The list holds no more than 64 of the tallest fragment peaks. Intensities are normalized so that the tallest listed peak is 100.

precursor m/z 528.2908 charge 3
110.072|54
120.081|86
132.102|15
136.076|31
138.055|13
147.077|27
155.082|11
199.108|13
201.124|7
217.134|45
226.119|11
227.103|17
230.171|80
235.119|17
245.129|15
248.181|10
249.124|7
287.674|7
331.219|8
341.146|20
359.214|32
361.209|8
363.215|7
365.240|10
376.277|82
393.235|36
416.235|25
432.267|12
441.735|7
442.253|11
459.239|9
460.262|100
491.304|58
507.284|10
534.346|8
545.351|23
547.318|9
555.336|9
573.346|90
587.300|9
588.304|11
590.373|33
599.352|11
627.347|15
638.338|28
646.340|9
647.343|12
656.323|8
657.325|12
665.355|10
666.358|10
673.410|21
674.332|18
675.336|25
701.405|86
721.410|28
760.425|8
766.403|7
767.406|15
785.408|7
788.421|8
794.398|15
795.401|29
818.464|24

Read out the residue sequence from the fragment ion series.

The precursor's neutral mass is 1581.851 Da, given m/z 528.2908 and charge 3+.

y series | from C-terminus | start H2O + H+ (19.018):
y1 376.277: +357.259 = K(+229.16)
y2 491.304: +115.027 = a mass that would fit D
y3 638.338: +147.034 = M(+15.99)
y4 785.408: +147.070 = F
Delta (MH+ - last y): 797.45 = a stretch of undetermined residues

b fragments, read from the N-terminus, starting with one proton (1.007):
b1 359.214: +358.207 = E with the terminal +229.16
b2 460.262: +101.048 = T
b3 573.346: +113.084 = L/I
b4 701.405: +128.059 = Q

Between the cleavages of b 701.405 and y 785.408, by the precursor mass: 97.05 = P

Result: (+229.16)-ETLQPFM(+15.99)(115.027 Da)K(+229.16), incomplete where a mass is shown. L stands for leucine or isoleucine, which have the same mass.

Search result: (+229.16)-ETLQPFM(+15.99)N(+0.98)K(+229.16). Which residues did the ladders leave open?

115.027 = N(+0.98) (calculated 115.027)
Peptide mass: 1581.848 Da (calculated).

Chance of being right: 0.99
Matched peaks: 120.08 immonium F | 217.13 PF-CO internal | 226.12 QP internal | 230.17 cleaved tag | 245.13 PF internal | 331.22 a1 | 359.21 b1 | 376.28 y1 | 432.27 a2 | 441.74 y5++ | 442.25 b2-H2O | 460.26 b2 | 491.30 y2 | 545.35 a3 | 555.34 b3-H2O | 573.35 b3 | 638.34 y3 | 673.41 a4 | 701.41 b4 | 721.41 y4-CH4SO | 767.41 y4-H2O | 785.41 y4 | 818.46 y5-CH4SO